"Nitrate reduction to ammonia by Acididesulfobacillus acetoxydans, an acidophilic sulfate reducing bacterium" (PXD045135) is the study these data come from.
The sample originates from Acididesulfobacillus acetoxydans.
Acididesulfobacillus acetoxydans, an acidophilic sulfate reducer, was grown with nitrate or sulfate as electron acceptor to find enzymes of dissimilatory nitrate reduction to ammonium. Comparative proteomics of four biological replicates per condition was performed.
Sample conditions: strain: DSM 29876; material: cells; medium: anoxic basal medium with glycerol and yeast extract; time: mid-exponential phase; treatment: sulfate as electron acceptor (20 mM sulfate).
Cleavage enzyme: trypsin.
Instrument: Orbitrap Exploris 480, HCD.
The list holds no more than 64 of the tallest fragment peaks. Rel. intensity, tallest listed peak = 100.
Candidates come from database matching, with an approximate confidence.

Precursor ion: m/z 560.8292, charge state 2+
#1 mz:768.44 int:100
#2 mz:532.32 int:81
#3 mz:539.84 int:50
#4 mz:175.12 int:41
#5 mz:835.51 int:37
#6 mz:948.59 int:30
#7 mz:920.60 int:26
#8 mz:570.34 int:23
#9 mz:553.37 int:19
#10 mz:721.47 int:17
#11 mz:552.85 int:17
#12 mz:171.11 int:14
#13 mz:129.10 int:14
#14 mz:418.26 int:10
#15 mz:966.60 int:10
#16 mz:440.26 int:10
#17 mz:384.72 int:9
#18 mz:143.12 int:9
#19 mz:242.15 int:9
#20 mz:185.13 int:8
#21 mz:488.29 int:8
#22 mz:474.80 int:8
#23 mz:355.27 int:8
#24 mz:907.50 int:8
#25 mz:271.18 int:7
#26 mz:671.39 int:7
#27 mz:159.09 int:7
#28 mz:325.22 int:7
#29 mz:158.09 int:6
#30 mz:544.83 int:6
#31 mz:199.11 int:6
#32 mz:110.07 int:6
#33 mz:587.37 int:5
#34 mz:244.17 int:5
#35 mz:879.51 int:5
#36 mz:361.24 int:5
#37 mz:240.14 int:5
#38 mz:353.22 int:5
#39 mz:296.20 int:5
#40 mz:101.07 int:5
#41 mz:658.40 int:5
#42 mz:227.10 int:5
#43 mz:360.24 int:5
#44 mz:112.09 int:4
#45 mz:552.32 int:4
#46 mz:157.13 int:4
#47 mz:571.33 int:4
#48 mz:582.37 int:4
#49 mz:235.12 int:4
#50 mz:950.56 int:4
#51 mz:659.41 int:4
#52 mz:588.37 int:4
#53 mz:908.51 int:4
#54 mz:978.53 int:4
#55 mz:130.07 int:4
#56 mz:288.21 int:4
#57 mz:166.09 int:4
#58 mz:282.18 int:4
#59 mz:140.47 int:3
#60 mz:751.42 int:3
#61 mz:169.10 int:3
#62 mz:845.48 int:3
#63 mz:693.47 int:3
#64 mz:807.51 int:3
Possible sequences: not identified
Observed mass: 1119.644 Da